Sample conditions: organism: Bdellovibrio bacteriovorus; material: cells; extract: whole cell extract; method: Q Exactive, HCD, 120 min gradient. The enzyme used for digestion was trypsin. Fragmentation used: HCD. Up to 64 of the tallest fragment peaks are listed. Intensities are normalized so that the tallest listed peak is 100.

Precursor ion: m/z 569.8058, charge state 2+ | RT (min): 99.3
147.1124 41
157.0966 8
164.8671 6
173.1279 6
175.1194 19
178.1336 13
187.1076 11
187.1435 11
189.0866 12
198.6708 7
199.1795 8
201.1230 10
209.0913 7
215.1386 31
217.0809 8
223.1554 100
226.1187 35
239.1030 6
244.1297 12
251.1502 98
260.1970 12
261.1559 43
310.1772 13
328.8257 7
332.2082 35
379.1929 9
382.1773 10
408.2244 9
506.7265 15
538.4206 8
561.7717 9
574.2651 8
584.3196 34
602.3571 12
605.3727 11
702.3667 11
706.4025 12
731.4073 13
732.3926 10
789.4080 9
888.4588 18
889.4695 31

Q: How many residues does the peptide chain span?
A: Peptide length = 9 residues.

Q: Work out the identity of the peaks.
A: 147.1124 (y1) | 261.1559 (y2) | 408.2244 (y3) | 702.3667 (y5) | 888.4588 (y7) | 251.1502 (b2) | 584.3196 (b5) | 244.1297 (y2-NH3) | 332.2082 (b3-H2O) | 223.1554 (a2) | 187.1076 (internal VS) | 382.1773 (internal SFF)

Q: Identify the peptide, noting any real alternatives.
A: HLVSFFFNK - secure

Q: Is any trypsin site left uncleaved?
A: It has none.